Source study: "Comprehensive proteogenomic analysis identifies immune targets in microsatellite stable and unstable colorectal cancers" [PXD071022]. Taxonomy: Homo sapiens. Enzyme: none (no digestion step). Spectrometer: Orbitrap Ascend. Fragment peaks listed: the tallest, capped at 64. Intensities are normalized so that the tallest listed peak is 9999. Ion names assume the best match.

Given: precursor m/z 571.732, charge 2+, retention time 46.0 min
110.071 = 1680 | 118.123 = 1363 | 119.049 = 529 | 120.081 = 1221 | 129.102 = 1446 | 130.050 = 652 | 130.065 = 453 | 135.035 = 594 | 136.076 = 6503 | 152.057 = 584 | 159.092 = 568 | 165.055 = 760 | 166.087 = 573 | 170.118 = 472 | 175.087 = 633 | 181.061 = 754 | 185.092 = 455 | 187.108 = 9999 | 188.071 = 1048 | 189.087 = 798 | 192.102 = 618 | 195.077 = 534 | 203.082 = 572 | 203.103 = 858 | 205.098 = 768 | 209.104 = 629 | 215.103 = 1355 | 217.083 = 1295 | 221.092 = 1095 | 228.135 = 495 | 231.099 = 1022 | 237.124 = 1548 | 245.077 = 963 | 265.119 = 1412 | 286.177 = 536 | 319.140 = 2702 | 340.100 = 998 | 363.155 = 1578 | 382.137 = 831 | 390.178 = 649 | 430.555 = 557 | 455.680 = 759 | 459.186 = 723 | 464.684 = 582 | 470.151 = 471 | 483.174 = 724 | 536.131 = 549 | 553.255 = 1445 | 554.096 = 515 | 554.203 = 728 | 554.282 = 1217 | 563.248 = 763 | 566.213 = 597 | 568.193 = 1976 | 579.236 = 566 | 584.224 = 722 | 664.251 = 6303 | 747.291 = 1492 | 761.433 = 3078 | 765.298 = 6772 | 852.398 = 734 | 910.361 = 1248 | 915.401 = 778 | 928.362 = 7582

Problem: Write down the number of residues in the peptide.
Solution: Its length is 10 residues.

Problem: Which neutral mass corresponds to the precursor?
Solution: 1141.449 Da, from (m/z − 1.00728) × 2.

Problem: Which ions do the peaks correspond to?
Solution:
y2 +HY 319.140
y3 +A 390.178
y6 +GNC 664.251
y7 +T 765.298
y8 +Y 928.362
y8²⁺ 464.684
b2 +DV 215.103
y7-H2O 747.291
y8-H2O²⁺ 455.680
a2 187.108
AH internal 209.104
YT-CO internal 237.124
YT internal 265.119
H immonium 110.071
Y immonium 136.076

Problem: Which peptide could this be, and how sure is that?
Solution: DVYTGNCAHY [confident]